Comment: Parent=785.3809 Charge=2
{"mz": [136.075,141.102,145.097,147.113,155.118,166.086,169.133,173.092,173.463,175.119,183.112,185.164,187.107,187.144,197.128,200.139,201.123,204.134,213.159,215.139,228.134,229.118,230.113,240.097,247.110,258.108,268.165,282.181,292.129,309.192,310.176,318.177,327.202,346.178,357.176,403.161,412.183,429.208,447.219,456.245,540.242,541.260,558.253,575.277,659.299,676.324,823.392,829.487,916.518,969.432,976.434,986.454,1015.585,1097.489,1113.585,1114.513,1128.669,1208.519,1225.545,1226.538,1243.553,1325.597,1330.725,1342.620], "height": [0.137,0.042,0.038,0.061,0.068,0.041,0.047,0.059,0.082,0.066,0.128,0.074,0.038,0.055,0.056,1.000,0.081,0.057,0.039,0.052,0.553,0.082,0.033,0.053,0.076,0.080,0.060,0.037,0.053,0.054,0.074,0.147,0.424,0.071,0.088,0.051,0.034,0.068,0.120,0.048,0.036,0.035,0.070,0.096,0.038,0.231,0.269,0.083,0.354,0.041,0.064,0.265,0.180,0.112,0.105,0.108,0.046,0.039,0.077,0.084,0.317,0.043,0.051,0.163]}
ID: NLVEQYFTQENGK
Confidence in the match: near certain
Mods: none
Theoretical neutral mass: 1568.7471 Da
Error: +0.1 ppm
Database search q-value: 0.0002
Stretches of unproven order: N1-L2
Peak identities: y1+ at 147.113; y2+ at 204.134; y3+ at 318.177; y4+ at 447.219; y5+ at 575.277; y6+ at 676.324; y7+ at 823.392; y8+ at 986.454; y9+ at 1114.513; y10+ at 1243.553; y11+ at 1342.620; b2+ at 228.134; b3+ at 327.202; b4+ at 456.245; y2-NH3+ at 187.107; y4-H2O+ at 429.208; y5-NH3+ at 558.253; y6-NH3+ at 659.299; y8-NH3+ at 969.432; y9-NH3+ at 1097.489; y10-H2O+ at 1225.545; y10-NH3+ at 1226.538; y11-NH3+ at 1325.597; b3-H2O+ at 309.192; b3-NH3+ at 310.176; a2+ at 200.139; int LV-CO at 185.164; int VE-CO at 201.123; int LV at 213.159; int VE at 229.118; int TQ at 230.113; int EQ-H2O at 240.097; int EQ at 258.108; int QY at 292.129; int VEQ at 357.176; int YFT at 412.183; int QYFT at 540.242; imm(Y) at 136.075

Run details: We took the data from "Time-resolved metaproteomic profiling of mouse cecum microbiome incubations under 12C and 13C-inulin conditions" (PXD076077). Enzymatic digestion was performed using trypsin. MS/MS on Orbitrap Fusion, fragmentation by HCD.